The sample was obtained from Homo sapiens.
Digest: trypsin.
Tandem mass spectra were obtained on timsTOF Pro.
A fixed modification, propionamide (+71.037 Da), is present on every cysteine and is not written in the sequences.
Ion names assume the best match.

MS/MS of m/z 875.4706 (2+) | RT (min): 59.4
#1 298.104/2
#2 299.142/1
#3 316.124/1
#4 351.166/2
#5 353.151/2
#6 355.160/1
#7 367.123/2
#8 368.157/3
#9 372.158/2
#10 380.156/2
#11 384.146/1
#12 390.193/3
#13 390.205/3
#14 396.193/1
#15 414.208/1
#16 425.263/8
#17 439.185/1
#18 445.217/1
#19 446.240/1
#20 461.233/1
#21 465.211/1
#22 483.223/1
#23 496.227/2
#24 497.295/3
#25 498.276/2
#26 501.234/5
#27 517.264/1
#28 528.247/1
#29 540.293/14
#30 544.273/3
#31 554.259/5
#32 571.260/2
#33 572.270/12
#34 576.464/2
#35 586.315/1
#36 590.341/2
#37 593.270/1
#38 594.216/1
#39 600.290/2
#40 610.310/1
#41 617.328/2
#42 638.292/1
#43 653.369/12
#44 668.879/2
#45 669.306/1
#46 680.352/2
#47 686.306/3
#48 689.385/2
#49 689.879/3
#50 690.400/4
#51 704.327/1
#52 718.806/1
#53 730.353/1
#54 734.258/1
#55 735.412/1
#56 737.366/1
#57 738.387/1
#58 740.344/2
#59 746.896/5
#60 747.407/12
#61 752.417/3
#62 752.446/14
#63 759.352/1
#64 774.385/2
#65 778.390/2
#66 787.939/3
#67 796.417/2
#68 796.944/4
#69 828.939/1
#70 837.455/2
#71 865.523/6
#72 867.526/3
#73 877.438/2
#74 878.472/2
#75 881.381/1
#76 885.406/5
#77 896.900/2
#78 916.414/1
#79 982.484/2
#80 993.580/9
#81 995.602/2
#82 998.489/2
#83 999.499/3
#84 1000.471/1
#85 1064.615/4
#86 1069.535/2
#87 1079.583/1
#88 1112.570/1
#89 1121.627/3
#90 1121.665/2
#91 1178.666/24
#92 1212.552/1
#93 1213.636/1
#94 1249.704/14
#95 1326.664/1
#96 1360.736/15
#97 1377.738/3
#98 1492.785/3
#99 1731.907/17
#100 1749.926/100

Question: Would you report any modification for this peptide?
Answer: The answer is no.

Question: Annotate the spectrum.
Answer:
425.263 y3 +HLR
540.293 y4 +D
653.369 y5 +I
752.446 y6 +V
865.523 y7 +I
993.580 y8 +Q
497.295 y8++
1064.615 y9 +A
1121.627 y10 +G
1178.666 y11 +G
1249.704 y12 +A
1377.738 y13 +Q
689.385 y13++
1492.785 y14 +D
746.896 y14++
796.417 y15++ +V
501.234 b5
572.270 b6 +A
686.306 b8 +GG
885.406 b10 +AQ
998.489 b11 +I
735.412 y6-NH3
1360.736 y13-NH3
738.387 y14-NH3++
355.160 b4-H2O
483.223 b5-H2O
554.259 b6-H2O
544.273 a6
1749.926 precursor

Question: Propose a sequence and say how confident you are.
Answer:
#1 SAVDQAGGAQIVIDHLR, probability 99%